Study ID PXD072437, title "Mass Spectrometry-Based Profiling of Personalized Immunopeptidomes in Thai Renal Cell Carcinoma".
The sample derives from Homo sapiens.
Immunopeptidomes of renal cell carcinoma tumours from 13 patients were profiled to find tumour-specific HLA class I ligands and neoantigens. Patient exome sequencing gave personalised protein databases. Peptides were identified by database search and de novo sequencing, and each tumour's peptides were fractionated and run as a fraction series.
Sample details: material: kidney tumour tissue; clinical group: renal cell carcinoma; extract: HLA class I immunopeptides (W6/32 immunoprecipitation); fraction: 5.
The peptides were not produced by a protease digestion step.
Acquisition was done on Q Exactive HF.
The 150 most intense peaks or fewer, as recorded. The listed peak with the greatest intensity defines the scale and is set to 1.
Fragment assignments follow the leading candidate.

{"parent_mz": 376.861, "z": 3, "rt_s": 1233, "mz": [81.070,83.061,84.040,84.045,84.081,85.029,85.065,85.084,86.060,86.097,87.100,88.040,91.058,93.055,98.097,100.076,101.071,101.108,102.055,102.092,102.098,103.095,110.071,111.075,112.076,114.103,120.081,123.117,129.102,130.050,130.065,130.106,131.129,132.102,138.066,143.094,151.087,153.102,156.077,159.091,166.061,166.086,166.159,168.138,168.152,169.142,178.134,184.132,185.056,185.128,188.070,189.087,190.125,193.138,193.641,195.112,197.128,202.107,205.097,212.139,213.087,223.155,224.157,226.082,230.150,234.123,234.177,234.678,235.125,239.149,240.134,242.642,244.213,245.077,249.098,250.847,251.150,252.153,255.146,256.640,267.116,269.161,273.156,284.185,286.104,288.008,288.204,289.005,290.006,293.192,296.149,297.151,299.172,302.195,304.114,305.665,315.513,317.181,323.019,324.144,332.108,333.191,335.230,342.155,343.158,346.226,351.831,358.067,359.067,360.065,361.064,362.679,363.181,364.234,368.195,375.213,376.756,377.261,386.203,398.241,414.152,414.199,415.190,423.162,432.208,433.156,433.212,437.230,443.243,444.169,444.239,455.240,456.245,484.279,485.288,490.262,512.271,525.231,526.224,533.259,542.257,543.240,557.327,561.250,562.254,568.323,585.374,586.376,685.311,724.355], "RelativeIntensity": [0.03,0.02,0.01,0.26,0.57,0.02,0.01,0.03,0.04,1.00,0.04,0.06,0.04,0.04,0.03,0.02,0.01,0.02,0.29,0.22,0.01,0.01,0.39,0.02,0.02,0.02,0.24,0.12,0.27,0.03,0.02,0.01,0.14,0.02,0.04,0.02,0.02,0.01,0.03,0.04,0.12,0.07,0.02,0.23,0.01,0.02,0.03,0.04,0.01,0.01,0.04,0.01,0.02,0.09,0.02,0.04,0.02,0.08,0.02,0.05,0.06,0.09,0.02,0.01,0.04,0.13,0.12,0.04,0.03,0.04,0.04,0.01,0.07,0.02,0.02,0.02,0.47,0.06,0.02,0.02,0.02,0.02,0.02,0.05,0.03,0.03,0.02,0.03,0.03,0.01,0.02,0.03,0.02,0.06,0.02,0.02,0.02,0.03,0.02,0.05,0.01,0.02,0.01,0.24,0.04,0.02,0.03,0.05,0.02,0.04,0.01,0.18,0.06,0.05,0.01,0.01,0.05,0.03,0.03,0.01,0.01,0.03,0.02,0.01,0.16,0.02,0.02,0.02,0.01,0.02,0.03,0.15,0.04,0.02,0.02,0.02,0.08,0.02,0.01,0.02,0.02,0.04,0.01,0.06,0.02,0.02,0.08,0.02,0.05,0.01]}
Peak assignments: y1 at 205.097, y2 at 342.155, y3 at 455.240, y4 at 568.323, b2 at 230.150, b3 at 317.181, b4 at 432.208, b5 at 561.250, y2-H2O at 324.144, y3-H2O at 437.230, b2-H2O at 212.139, b3-H2O at 299.172, b4-H2O at 414.199, b5-H2O at 543.240, a1 at 101.108, a5 at 533.259, internal TSD-H2O at 286.104, internal TSD at 304.114, internal SDE at 332.108, internal LLH at 364.234, internal TSDE at 433.156, E-H2O immonium at 84.045, K-NH3 immonium at 84.081, L/I immonium at 86.097, D immonium at 88.040, E immonium at 102.055, H immonium at 110.071, W immonium at 159.091, K-NH3 immonium isotope at 85.084, L/I immonium isotope at 87.100, H immonium isotope at 111.075, y2 isotope at 343.158, b4 isotope at 433.212, y3 isotope at 456.245, b5 isotope at 562.254
First choice: KTSDELLHW
Reliability: 99%
Next best: none
Mods: none | Formula: C51H77N13O16 | Calculated monoisotopic mass: 1127.5611 Da | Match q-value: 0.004 | Species: Homo sapiens | Observed mass: 1127.561 Da | Residues whose order the peaks leave open: K1-T2